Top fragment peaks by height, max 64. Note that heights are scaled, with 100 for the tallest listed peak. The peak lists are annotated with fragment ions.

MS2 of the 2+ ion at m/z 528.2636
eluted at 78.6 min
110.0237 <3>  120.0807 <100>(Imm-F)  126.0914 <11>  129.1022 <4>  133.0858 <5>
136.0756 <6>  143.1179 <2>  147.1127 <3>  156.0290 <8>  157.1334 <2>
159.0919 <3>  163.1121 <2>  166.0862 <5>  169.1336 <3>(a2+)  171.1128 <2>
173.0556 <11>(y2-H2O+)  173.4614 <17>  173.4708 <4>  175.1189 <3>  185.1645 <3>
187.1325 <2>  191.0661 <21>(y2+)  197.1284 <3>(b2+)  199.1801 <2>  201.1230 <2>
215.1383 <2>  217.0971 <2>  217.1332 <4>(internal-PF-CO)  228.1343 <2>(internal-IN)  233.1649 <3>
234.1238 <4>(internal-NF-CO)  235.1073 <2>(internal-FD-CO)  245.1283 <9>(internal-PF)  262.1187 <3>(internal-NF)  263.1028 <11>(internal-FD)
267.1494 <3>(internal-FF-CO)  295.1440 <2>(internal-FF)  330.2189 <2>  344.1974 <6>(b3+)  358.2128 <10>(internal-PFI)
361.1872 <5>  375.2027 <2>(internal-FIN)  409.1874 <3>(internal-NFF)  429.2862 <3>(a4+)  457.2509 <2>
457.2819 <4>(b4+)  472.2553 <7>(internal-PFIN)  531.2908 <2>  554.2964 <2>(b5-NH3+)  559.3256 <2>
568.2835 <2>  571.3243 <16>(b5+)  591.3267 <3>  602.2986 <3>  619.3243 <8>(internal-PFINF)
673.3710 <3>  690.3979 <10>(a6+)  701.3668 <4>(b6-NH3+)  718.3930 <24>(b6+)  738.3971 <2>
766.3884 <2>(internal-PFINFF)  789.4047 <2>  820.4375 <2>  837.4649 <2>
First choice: VPFINFFDG (very high)
Mods: none; Formula: C53H70N10O13; Calculated mass: 1054.5124 Da; Precursor error: +0.3 ppm; Intensity explained: 69%; Bonds covered: 6 of 8; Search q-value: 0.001; Specificity: one end was not made by the enzyme; Order not shown by the fragments: V1-P2, D8-G9

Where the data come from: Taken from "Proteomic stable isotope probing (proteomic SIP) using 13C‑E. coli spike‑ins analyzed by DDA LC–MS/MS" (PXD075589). Sample conditions: organism: mouse gut microbiome with Escherichia coli spike-in; material: feces peptides spiked with E. coli peptides; treatment: 13C-labeled E. coli peptide spike-in; dose: 2 atom% 13C. Proteins were digested with trypsin. Spectra were acquired by HCD fragmentation; the instrument was Orbitrap Fusion.